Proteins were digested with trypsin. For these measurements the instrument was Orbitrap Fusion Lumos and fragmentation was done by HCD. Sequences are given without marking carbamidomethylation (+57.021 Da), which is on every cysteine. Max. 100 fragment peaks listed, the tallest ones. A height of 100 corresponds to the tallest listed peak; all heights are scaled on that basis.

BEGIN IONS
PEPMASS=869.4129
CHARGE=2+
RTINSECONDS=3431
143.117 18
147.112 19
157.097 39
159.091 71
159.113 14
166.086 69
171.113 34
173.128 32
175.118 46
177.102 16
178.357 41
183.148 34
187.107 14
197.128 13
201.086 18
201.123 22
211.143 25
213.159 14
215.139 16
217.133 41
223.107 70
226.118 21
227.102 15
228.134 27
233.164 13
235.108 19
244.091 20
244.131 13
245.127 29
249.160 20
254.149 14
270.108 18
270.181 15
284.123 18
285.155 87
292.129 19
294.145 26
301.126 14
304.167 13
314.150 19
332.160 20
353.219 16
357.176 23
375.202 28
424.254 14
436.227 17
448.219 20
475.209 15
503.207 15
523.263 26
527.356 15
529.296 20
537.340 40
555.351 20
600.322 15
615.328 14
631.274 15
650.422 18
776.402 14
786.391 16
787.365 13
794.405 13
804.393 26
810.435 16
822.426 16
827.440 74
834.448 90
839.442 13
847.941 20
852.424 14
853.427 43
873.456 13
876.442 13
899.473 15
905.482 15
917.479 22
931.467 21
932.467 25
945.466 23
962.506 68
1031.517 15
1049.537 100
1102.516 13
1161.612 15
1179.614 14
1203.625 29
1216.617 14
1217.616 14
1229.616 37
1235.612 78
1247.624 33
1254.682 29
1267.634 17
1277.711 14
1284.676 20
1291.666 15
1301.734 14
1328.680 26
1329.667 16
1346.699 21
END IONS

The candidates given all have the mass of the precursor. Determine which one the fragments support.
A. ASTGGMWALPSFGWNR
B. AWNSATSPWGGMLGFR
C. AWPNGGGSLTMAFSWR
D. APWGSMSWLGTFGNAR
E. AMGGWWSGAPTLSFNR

E, that is, AMGGWWSGAPTLSFNR.

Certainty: 99%
Identified fragments:
y1 +R 175.118
y3 +FN 436.227
y4 +S 523.263
y7 +PTL 834.448
y8 +A 905.482
y9 +G 962.506
y10 +S 1049.537
y11 +W 1235.612
b5 503.207
y10-18 1031.517
y11-18 1217.616
a5 475.209
int(GAP) 226.118
imm W 159.091